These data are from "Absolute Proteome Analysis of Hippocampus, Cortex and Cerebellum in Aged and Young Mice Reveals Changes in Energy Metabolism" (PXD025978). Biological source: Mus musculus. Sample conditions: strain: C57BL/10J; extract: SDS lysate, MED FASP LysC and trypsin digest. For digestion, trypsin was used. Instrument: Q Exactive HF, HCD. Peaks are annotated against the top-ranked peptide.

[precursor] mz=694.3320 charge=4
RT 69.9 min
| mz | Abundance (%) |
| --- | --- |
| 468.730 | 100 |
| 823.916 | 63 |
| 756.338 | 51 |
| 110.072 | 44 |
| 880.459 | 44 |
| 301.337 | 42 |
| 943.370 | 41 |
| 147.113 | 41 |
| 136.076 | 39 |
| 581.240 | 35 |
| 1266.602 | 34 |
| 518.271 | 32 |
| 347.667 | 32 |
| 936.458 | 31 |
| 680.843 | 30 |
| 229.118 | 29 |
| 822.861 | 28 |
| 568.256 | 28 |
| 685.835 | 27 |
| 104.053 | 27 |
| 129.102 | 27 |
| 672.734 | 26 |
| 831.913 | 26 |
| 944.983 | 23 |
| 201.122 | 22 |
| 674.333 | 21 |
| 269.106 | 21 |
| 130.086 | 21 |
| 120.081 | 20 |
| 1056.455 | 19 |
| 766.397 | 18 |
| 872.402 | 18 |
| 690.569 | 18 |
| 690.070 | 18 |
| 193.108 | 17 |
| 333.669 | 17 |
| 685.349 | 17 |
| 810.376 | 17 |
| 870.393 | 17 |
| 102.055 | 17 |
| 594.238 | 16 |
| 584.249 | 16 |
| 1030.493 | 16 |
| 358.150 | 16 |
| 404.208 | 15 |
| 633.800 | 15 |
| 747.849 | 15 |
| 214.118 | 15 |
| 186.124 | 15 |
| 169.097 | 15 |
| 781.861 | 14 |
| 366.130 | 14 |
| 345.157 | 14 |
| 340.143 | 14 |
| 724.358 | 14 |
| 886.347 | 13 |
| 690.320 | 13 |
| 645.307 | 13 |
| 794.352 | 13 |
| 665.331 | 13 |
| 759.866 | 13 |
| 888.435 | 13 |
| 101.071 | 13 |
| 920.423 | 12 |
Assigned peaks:
m/z 101.07: Imm-Q
m/z 102.06: Imm-E
m/z 104.05: Imm-M
m/z 110.07: Imm-H
m/z 129.10: y1-H2O
m/z 130.09: y1-NH3
m/z 147.11: y1
m/z 269.11: b2
m/z 340.14: b3
m/z 358.15: b6²⁺
m/z 568.26: b5
m/z 690.07: precursor-NH3⁴⁺
m/z 690.32: precursor-NH3⁴⁺+i
m/z 690.57: precursor-NH3⁴⁺+2i
m/z 766.40: y12²⁺
m/z 823.92: y13²⁺
m/z 880.46: y14²⁺
m/z 886.35: b8
m/z 936.46: y15-NH3²⁺
m/z 944.98: y15²⁺
m/z 1030.49: y17²⁺
Peptide candidates:
- HMALDM(ox)GNEIDTQNRQIDRIMEK, 90%
Modified residues: oxidation on M6; Chemical formula: C112H188N36O40S3; Share of listed intensity explained: 34%; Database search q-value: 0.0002; Species: Mus musculus; Neutral mass: 2773.299 Da; Order not shown by the fragments: H1-M2, L4-D5, G7-N8, T12-E22
Likely also present: DGRDHIIEVVGSSM(ox)PLIGDHQDEDK, charge 4, m/z 695.33; its peaks: b5 581.24, y8 943.37, y9 1056.46, y11 1266.60